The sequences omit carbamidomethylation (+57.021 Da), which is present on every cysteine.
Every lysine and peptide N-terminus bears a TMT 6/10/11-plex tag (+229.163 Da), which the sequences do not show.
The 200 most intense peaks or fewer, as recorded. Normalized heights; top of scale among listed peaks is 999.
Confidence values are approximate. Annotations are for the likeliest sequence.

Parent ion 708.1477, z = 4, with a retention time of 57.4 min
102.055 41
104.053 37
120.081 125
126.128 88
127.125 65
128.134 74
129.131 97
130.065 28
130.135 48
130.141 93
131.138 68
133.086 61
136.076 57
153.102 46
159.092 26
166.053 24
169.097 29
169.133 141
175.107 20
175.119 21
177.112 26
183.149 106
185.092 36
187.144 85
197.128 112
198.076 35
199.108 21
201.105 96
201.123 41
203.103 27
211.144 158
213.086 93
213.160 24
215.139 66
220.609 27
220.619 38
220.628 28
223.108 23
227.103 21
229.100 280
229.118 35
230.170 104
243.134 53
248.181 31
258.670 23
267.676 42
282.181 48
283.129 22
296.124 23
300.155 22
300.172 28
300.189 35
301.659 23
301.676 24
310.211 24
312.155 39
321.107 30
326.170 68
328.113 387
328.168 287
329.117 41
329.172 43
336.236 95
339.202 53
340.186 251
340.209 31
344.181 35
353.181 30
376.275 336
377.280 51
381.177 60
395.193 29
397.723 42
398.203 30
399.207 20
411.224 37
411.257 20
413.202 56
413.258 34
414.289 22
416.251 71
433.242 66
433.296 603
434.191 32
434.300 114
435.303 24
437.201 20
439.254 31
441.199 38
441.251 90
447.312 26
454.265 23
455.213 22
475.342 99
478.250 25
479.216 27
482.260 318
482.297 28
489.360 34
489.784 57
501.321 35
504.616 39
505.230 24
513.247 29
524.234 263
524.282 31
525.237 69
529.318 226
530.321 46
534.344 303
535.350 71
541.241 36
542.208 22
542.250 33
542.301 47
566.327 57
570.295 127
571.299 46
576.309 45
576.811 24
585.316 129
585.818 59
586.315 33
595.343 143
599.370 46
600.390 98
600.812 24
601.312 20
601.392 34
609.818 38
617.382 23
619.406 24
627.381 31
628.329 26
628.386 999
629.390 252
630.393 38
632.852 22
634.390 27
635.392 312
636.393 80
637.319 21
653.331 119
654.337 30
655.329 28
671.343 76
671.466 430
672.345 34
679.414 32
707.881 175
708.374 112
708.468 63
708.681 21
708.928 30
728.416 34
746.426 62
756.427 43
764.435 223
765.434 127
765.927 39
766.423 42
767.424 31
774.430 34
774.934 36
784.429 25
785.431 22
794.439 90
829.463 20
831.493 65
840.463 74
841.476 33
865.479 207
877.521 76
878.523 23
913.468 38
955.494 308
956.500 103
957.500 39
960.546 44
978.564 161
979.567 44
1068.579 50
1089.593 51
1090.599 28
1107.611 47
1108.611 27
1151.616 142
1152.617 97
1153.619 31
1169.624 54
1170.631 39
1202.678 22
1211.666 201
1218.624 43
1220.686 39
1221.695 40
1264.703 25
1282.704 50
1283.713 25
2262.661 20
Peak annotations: 628.386 b4 | 433.296 y2 | 328.113 internal PDD | 376.275 y1 | 635.392 y4 | 955.494 b7 | 534.344 y3 | 328.168 internal PMV | 629.390 b4 isotope | 529.318 b3 | 764.435 y5 | 978.564 y7 | 1151.616 b9-H2O | 570.295 internal PMVLE | 765.434 y5 isotope | 434.300 y2 isotope | 230.170 whole tag | 956.500 b7 isotope | 600.390 a4 | 129.131 reporter ion | 1152.617 b9-H2O isotope | 130.141 reporter ion | 441.251 internal IPMV | 126.128 reporter ion | 636.393 y4 isotope | 671.343 internal PMVLET | 877.521 y6 | 128.134 reporter ion | 840.463 b6 | 535.350 y3 isotope | 131.138 reporter ion | 326.170 internal LET-H2O | 127.125 reporter ion | 746.426 y5-H2O | 489.784 y7++ | 1169.624 b9 | 377.280 y1 isotope | 1089.593 y8-H2O | 1282.704 b10 | 1068.579 b8 | 130.135 reporter ion | 1107.611 y8 | 571.299 internal PMVLE isotope | 530.321 b3 isotope | 979.567 y7 isotope | 329.172 internal PMV isotope | 267.676 y3++ | 329.117 internal PDD isotope | 102.055 immonium E | 1221.695 y9 isotope | 312.155 internal VPD | 957.500 b7 2nd isotope | 1170.631 b9 isotope | 1220.686 y9 | 630.393 b4 2nd isotope | 441.199 internal PDDI | 104.053 immonium M | 774.934 y12++ isotope | 501.321 a3 | 344.181 internal LET | 672.345 internal PMVLET isotope | 774.430 y12++ | 601.392 a4 isotope | 439.254 internal ELVP | 1153.619 b9-H2O 2nd isotope | 1090.599 y8-H2O isotope | 655.329 internal PDDITI | 1108.611 y8 isotope | 1283.713 b10 isotope | 1264.703 b10-H2O | 435.303 y2 2nd isotope | 310.211 internal LVP | 617.382 y4-H2O | 878.523 y6 isotope | 258.670 y3-H2O++ | 1202.678 y9-H2O
Assignment: GELVPDDITIPMVLETLETTGK (prob. 0.99)
Mods: only the fixed ones
Monoisotopic mass: 2828.5499 Da
Precursor error: +4.2 ppm
Cleavages seen: 16 of 21
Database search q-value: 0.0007
From protein: Adenylate kinase (adk, A0A6P1ZIH6)
Organism: Oceanidesulfovibrio marinus

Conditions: The biological source of the sample is Oceanidesulfovibrio marinus. Recorded for this sample: run type: fraction series; strain: CS1; material: cells. Protein cleavage by trypsin. MS2 spectra: HCD, acquired on Q Exactive Plus.